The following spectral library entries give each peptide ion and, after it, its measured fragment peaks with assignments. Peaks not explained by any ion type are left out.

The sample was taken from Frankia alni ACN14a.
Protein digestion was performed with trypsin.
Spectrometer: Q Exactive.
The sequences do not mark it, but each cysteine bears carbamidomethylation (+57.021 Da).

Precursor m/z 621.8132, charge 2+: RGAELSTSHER
110.072 13 imm H
112.087 4 imm R-NH3
157.108 10 y1-H2O
175.119 49 y1
197.104 3 b2-NH3
414.209 9 b4
461.231 4 b9-H2O^2
470.238 5 b9^2
534.759 10 b10^2
612.807 26 precursor-H2O^2
613.302 100 precursor-NH3^2
802.406 5 b8
829.411 10 y7
939.461 8 b9
1040.513 3 a10
1068.504 15 b10
1086.521 17 y10
Match confidence: 0.99

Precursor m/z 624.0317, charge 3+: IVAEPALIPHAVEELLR
141.102 4 PA-CO internal
143.118 2 VA-CO internal
157.133 2 AL-CO internal
169.097 22 PA internal
171.113 5 VA internal
173.092 3 AE-CO internal
175.119 6 y1
185.129 3 AL internal
185.165 54 a2
201.087 6 AE internal
213.160 32 b2
235.119 6 PH internal
282.181 42 PAL internal
284.196 11 b3
298.141 3 AEP internal
300.155 6 VAE internal
369.176 6 AEPA internal
395.265 10 PALI internal
401.287 2 y3
411.223 2 EPAL internal
413.238 2 b4
483.772 8 y8^2
530.334 2 y4
532.298 17 y9^2
588.843 3 y10^2
729.428 9 y13^2
758.441 5 y6
829.477 12 y7
966.539 5 y8
1063.590 100 y9
1176.675 10 y10
1289.748 3 y11
1457.853 2 y13
Match confidence: 0.99